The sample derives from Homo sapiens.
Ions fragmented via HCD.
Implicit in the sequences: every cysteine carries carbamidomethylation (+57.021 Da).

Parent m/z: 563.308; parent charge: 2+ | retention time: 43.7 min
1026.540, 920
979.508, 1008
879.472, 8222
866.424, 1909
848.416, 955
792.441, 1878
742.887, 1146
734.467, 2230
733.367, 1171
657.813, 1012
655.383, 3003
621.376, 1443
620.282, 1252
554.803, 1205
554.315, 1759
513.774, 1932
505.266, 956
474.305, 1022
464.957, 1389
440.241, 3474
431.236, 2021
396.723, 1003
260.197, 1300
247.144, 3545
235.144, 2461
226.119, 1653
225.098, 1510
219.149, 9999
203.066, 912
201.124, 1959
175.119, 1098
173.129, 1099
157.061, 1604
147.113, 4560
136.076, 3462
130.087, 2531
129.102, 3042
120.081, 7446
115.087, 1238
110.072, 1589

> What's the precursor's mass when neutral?
The expression (m/z − 1.00728) × 2 evaluates to 1124.601 Da.

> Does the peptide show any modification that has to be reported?
No, none to report.

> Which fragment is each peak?
147.113 [y1], 260.197 [y2], 655.383 [y5], 792.441 [y6], 396.723 [y6^2+], 879.472 [y7], 440.241 [y7^2+], 1026.540 [y8], 513.774 [y8^2+], 247.144 [b2], 866.424 [b7], 979.508 [b8], 129.102 [y1-H2O], 130.087 [y1-NH3], 431.236 [y7-H2O^2+], 505.266 [y8-NH3^2+], 848.416 [b7-H2O], 219.149 [a2], 225.098 [SH internal], 110.072 [immonium H], 120.081 [immonium F]

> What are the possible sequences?
VFSHTFFIK
Certainty: secure

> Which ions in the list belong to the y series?
y1, y2, y5, y6, y7 and y8.

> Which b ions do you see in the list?
b2, b7 and b8.